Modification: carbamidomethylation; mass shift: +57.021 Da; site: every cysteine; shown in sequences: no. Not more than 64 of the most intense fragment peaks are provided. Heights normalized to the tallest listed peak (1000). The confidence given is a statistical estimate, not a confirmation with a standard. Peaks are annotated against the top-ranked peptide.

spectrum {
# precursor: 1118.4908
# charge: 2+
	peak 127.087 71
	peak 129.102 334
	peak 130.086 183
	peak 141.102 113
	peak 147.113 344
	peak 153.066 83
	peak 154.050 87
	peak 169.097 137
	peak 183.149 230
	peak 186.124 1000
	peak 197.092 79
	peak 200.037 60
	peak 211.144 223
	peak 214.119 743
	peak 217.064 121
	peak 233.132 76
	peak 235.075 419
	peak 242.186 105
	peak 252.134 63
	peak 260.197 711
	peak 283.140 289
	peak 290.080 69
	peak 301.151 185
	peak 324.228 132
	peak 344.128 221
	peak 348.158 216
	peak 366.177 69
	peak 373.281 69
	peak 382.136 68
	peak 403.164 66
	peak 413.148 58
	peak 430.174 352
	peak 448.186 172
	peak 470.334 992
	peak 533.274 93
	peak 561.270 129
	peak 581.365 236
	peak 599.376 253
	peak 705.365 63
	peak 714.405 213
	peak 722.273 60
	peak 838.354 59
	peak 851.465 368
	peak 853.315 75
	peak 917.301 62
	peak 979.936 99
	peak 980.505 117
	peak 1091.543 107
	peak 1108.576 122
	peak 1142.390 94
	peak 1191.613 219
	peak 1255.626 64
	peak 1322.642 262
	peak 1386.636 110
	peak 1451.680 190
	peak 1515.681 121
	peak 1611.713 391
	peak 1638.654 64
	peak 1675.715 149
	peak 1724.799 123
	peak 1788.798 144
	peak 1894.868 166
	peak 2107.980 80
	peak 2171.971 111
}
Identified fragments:
| m/z | ion |
|---|---|
| 129.102 | y1-H2O |
| 130.086 | y1-NH3 |
| 147.113 | y1 |
| 183.149 | PI-CO internal |
| 186.124 | a2 |
| 197.092 | b2-NH3 |
| 211.144 | PI internal |
| 214.119 | b2 |
| 217.064 | SM(ox)-H2O internal |
| 235.075 | SM(ox) internal |
| 242.186 | y2-H2O |
| 260.197 | y2 |
| 283.140 | b3-H2O |
| 290.080 | CE internal |
| 301.151 | b3 |
| 324.228 | PIL internal |
| 348.158 | SM(ox)L internal |
| 373.281 | y3 |
| 382.136 | EHD internal |
| 403.164 | LCE internal |
| 430.174 | b4-H2O |
| 448.186 | b4 |
| 470.334 | y4 |
| 533.274 | a5 |
| 561.270 | b5 |
| 581.365 | y5-H2O |
| 599.376 | y5 |
| 714.405 | y6 |
| 838.354 | y13^2 |
| 851.465 | y7 |
| 980.505 | y8 |
| 1091.543 | y9-NH3 |
| 1322.642 | y11-CH4SO |
| 1386.636 | y11 |
| 1451.680 | y12-CH4SO |
| 1515.681 | y12 |
| 1611.713 | y13-CH4SO |
| 1675.715 | y13 |
| 1724.799 | y14-CH4SO |
| 1788.798 | y14 |
Proposed peptide: NVSM(ox)LCEMM(ox)QEHDEPILK
Probability: 55%
Alternative assignments: NVSM(ox)LCEM(ox)MQEHDEPILK [45%]
The fragments leave the site open.

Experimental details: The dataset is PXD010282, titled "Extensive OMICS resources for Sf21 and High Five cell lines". Species listed for the study: Spodoptera frugiperda and Trichoplusia ni. The sample: strain: Sf21; material: cells; extract: tryptic peptides, high pH reversed-phase prefractionated; method: MaxQuant Andromeda peak list, HCD FTMS. Protease used: trypsin. Peaks come from MaxQuant's processed lists, in which most multiply charged fragments are given as 1+.